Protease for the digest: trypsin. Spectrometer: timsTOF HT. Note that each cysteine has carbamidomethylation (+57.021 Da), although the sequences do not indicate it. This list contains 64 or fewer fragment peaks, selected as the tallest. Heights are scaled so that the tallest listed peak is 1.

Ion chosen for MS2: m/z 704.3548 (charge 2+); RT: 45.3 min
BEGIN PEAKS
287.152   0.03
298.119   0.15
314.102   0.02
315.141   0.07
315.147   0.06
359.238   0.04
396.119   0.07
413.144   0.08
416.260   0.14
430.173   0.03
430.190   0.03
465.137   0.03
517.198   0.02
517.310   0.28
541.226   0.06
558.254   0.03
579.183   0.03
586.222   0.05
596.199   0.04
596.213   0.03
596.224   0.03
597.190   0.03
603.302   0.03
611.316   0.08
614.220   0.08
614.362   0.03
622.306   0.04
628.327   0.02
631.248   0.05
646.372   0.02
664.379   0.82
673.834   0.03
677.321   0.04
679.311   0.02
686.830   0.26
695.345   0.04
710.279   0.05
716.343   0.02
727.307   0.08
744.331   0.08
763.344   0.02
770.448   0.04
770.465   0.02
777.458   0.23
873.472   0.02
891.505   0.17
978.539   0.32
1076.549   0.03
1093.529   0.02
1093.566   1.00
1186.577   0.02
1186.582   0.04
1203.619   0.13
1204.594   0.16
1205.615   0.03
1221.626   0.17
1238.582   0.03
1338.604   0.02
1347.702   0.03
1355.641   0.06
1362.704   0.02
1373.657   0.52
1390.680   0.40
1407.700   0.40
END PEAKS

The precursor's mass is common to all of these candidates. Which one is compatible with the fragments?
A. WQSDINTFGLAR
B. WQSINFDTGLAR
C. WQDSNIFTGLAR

C

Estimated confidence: very strong
Fragment assignments: {"359.238": "y_3", "416.260": "y_4", "517.310": "y_5", "664.379": "y_6", "777.458": "y_7", "891.505": "y_8", "978.539": "y_9", "1093.566": "y_10", "1221.626": "y_11", "611.316": "y_11^2+", "315.147": "b_2", "430.173": "b_3", "631.248": "b_5", "744.331": "b_6", "646.372": "y_6-H2O", "1076.549": "y_10-NH3", "1203.619": "y_11-H2O", "1204.594": "y_11-NH3", "298.119": "b_2-NH3", "413.144": "b_3-NH3", "614.220": "b_5-NH3", "727.307": "b_6-NH3", "287.152": "a_2", "695.345": "precursor-H2O^2+", "1407.700": "precursor", "430.190": "internal DSNI"}